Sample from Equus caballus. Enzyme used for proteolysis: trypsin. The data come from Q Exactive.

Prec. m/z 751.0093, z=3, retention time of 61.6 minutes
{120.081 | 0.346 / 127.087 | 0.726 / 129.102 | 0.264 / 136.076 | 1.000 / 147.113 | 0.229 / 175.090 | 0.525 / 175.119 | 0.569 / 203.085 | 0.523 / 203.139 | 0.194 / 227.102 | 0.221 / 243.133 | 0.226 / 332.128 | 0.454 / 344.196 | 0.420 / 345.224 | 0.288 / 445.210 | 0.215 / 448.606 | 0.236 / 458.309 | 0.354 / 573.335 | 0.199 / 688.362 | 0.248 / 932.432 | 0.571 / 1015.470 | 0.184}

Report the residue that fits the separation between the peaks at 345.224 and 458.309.
Observed 113.085, residue mass 113.084, matched to leucine or isoleucine (L/I).

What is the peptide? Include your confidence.
AMELLQEEDLM(ox)DEDDIAVR (prob. 0.99)

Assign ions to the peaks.
175.090 = a2, 175.119 = y1, 203.085 = b2, 243.133 = internal EL, 332.128 = b3, 345.224 = y3, 445.210 = b4, 458.309 = y4, 573.335 = y5, 688.362 = y6, 932.432 = y8, 1015.470 = y9-64

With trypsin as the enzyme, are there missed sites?
No missed cleavages.

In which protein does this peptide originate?
C4a anaphylatoxin (LOC100059239, A0A9L0R7H5), residues 757 to 775.

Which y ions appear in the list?
y1, y3, y4, y5, y6 and y8.

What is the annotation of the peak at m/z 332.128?
m/z 332.128 = b3; the first 3 residues (AME), charge 1+.